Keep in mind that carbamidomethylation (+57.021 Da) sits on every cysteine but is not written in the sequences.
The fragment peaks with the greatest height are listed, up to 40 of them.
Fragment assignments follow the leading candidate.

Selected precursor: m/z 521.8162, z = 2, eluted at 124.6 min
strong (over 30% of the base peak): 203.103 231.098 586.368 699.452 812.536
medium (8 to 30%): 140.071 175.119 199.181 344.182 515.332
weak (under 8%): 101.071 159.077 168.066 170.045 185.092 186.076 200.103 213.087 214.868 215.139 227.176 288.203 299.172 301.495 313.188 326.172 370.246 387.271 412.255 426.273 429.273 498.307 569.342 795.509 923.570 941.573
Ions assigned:
y1 175.119
y2 288.203
y3 387.271
y4 515.332
y5 586.368
y6 699.452
y7 812.536
y8 941.573
b2 231.098
b3 344.182
y3-NH3 370.246
y4-NH3 498.307
y5-NH3 569.342
y7-NH3 795.509
y8-H2O 923.570
b2-H2O 213.087
b3-H2O 326.172
a2 203.103
internal-LI-CO 199.181
internal-AQ 200.103
internal-LI 227.176
internal-AQV 299.172
internal-IAQ 313.188
internal-IAQV 412.255
internal-LIAQ 426.273
Q immonium 101.071
Suggested sequence: TELIAQVLR (99%)
Modified residues: none | Elemental formula: C46H83N13O14 | Precursor error: -0.4 ppm | Cleavages seen: 8 of 8 | Taxon: Gallus gallus

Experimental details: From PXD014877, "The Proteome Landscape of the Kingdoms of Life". Protease for the digest: trypsin. Mass spectrometer Q Exactive, fragmentation HCD.